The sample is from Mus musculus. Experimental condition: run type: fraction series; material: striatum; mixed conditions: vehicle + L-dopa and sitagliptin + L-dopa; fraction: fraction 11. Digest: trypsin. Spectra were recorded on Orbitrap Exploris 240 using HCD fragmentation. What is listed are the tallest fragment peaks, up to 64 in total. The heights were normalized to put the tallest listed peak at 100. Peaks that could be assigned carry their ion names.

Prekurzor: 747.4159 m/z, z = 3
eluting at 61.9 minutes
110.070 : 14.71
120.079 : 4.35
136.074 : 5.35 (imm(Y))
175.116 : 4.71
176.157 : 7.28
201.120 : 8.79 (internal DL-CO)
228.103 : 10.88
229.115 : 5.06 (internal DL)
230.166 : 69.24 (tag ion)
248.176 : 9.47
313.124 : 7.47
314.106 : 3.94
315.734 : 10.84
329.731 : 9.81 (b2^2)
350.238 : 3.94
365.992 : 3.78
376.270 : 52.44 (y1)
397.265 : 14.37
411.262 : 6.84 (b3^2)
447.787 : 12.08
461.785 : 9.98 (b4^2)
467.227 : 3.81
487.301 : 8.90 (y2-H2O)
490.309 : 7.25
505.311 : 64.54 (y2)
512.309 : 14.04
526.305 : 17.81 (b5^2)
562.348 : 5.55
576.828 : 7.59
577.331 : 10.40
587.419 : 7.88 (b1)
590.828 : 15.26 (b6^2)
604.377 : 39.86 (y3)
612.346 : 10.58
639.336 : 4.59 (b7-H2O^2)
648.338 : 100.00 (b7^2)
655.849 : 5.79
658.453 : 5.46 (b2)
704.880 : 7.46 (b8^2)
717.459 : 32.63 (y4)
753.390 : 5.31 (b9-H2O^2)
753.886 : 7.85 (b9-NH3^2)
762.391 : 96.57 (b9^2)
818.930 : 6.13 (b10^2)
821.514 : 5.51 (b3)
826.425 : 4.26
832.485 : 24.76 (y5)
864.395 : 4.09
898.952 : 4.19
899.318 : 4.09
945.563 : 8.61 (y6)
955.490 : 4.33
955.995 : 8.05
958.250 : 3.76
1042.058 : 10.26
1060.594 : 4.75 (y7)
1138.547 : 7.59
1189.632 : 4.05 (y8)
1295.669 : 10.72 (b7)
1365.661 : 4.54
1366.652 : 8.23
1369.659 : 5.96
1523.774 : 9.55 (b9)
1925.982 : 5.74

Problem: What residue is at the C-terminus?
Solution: Lysine, K.

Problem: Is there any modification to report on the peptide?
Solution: Yes, it is modified: a TMT 6/10/11-plex tag on the N-terminus, a TMT 6/10/11-plex tag on K1 and a TMT 6/10/11-plex tag on K13.

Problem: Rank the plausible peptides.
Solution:
  (+229.16)-K(+229.16)AYTEEDLDLVEK(+229.16) 0.99

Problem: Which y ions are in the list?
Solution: y1, y2, y3, y4, y5, y6, y7 and y8.